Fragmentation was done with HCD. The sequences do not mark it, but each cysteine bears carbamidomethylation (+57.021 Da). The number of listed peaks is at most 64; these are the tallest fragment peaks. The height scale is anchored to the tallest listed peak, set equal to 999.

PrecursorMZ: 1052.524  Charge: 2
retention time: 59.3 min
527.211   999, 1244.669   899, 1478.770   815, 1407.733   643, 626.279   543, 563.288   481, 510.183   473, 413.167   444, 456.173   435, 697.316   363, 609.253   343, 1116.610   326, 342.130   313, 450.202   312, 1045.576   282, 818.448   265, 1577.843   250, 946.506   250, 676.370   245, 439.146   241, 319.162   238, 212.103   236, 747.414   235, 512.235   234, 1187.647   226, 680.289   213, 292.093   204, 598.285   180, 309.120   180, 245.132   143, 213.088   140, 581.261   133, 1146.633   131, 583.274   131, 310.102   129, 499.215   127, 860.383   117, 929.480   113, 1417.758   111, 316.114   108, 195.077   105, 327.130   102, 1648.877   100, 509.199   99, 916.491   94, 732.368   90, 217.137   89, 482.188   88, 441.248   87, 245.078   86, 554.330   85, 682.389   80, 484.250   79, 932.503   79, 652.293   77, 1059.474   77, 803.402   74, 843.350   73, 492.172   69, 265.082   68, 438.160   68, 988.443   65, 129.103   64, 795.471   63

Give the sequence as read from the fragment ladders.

With a charge of 2+, the precursor at m/z 1052.524 amounts to 2103.033 Da as a neutral molecule.

Take water plus a proton (19.018) as the start and read the y series from the C-terminus:
y? 319.162: +300.144 = an open gap
y? 450.202: +131.040 = M
y? 563.288: +113.086 = L/I
y? 676.370: +113.082 = L/I
y? 747.414: +71.044 = A
y? 818.448: +71.034 = A
y? 946.506: +128.058 = Q
y? 1045.576: +99.070 = V
y? 1116.610: +71.034 = A
y? 1187.647: +71.037 = A
y? 1244.669: +57.022 = G
y? 1407.733: +163.064 = Y
y? 1478.770: +71.037 = A
y? 1577.843: +99.073 = V
y? 1648.877: +71.034 = A
What remains between the final y ion and the whole peptide (MH+)? 455.16 = an open gap

b series, read from the N-terminus, beginning at a proton (1.007):
b2 212.103: +211.096 = a gap (could be N + P, in either order)
b3 327.130: +115.027 = D
b4 456.173: +129.043 = E
b5 527.211: +71.038 = A
b6 626.279: +99.068 = V
b7 697.316: +71.037 = A
b8 860.383: +163.067 = Y
b? 988.443: +128.060 = a gap (could be Q, or A + G, in either order)
b? 1059.474: +71.031 = A

From these steps alone: (211.096 Da)DEAVAYGAAVQAALLM(300.144 Da). Any L could be I.

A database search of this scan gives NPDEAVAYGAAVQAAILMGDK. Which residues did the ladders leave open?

NP weighs 211.096, for the gap of 211.096.
GDK weighs 300.143, for the gap of 300.144.
Whole peptide: calculated 2103.031 Da, measured 2103.033.

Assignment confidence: firm, 99%
Peak assignments:
527.211  b5
1244.669  y13
1478.770  y15
1407.733  y14
626.279  b6
563.288  y5
510.183  b5-NH3
413.167  internal PDEA
456.173  b4
697.316  b7
609.253  b6-NH3
1116.610  y11
342.130  internal PDE
450.202  y4
1045.576  y10
818.448  y8
1577.843  y16
946.506  y9
676.370  y6
439.146  b4-NH3
319.162  y3
212.103  b2
747.414  y7
512.235  internal PDEAV
1187.647  y12
680.289  b7-NH3
598.285  a6
309.120  b3-H2O
245.132  internal LM
213.088  internal PD
583.274  internal PDEAVA
310.102  b3-NH3
499.215  a5
860.383  b8
929.480  y9-NH3
316.114  internal DEA
195.077  b2-NH3
327.130  b3
1648.877  y17
509.199  b5-H2O
217.137  internal LM-CO
245.078  internal DE
1059.474  b11
843.350  b8-NH3
438.160  b4-H2O
988.443  b10
129.103  y1-H2O